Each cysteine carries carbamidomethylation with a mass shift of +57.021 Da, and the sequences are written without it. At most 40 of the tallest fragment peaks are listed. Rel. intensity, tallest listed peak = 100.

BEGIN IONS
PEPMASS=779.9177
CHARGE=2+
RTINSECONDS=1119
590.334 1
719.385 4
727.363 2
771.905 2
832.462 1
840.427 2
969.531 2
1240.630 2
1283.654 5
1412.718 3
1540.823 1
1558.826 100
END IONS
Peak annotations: 719.385 = y7, 832.462 = y8 +I, 969.531 = y9 +H, 1283.654 = y12 +ENA, 727.363 = b6, 840.427 = b7 +I, 1240.630 = b11, 1412.718 = b13 +TA
Likeliest peptide: FKENAHIEVTATAK
Match confidence: very likely, 90%
Other possibilities: none
Elemental formula: C69H111N19O22
Explained intensity: 16%
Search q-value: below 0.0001
Protein: Protein translocase subunit SecA (secA, A0A1M5JL05)
Order taken from the database: F1-K2, E3-A5, E8-A11, T12-A13

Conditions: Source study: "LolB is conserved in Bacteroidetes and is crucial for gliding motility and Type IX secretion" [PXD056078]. Sample source (organism): Flavobacterium johnsoniae. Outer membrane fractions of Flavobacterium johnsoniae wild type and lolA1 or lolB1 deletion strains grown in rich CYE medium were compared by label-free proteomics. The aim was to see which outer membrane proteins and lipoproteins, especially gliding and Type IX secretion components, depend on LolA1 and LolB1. Proteolytic enzyme: trypsin. Measurements were performed with timsTOF Pro as the instrument.